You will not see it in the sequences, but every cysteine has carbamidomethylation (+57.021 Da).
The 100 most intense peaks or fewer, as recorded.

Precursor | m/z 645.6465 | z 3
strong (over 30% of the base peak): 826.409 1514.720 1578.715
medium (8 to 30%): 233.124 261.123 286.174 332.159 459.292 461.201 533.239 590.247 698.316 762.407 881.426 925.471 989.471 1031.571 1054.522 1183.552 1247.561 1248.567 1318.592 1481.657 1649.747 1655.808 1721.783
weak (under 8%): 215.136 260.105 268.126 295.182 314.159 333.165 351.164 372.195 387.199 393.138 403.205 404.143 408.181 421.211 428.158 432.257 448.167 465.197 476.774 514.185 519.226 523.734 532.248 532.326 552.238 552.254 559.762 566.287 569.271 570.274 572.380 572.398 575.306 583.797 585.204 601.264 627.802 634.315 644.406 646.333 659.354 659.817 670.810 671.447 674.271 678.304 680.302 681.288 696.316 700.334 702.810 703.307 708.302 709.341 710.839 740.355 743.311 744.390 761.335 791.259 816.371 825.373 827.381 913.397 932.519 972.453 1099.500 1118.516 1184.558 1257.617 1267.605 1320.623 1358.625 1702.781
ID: TLAAPYAEEYKEQM(ox)FK (secure, 99%)
Calculated monoisotopic mass: 1933.9132 Da; Error: +2.3 ppm; Matched intensity: 50%; Backbone bonds with an ion: 11 of 15; Precursor neutral mass: 1933.918 Da; Order not fixed by the main ion series: T1-L2, Q13-K16
Marked peaks: y12 at 1578.72, y6 at 826.41, y7 at 989.47, y11 at 1481.66, y9 at 1247.56, y5 at 698.32, y10 at 1318.59, y13 at 1649.75, y9 isotope at 1248.57, y6-CH4SO at 762.41, b3 at 286.17, internal PYAEE at 590.25, internal APY at 332.16, y8-CH4SO at 1054.52, y9-CH4SO at 1183.55, internal KEQM(ox) at 533.24, y7-CH4SO at 925.47, internal PYAE at 461.20, y4 at 569.27, y5-CH4SO at 634.32, b2 at 215.14, y8 at 1118.52, y13²⁺ at 825.37, y14-H2O at 1702.78, y8²⁺ at 559.76, y5-NH3 at 681.29, y7-NH3 at 972.45, y13-H2O²⁺ at 816.37, y5-H2O at 680.30, y9-CH4SO isotope at 1184.56, y4-NH3 at 552.25

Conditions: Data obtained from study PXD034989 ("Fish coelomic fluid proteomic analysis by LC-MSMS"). Cleavage enzyme: trypsin. The data come from timsTOF Pro.